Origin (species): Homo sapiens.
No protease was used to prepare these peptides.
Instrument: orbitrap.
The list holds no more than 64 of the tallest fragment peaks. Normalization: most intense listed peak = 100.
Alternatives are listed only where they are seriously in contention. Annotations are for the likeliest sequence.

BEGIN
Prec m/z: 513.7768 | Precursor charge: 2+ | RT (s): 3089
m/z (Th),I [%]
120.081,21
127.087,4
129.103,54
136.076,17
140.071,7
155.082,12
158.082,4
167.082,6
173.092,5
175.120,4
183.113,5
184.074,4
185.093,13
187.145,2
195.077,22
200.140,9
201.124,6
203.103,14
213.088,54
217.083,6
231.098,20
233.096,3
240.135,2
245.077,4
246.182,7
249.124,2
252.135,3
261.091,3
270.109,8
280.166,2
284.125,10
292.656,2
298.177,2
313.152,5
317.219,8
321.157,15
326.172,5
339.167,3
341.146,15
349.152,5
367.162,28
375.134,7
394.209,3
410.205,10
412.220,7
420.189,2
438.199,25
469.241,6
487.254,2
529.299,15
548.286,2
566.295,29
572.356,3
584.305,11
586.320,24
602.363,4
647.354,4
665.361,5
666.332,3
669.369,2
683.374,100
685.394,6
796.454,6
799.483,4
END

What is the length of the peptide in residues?
10 residues.

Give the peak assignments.
246.182 -> y2, 317.219 -> y3, 529.299 -> y5, 586.320 -> y6, 683.374 -> y7, 796.454 -> y8, 231.098 -> b2, 665.361 -> y7-H2O, 213.088 -> b2-H2O, 326.172 -> b3-H2O, 203.103 -> a2, 252.135 -> internal PGP, 270.109 -> internal GPD, 284.125 -> internal PDA, 341.146 -> internal GPDA, 367.162 -> internal PGPD, 412.220 -> internal PDAK, 438.199 -> internal PGPDA, 566.295 -> internal PGPDAK

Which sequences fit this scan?
ETIPGPDAKV
Probability: 99%

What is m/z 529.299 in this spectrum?
Peak at m/z 529.299, assigned y5: the last 5 residues (PDAKV), charge 1+.

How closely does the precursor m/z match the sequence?
The calculated value is m/z 513.7769, and the resulting error is -0.3 ppm.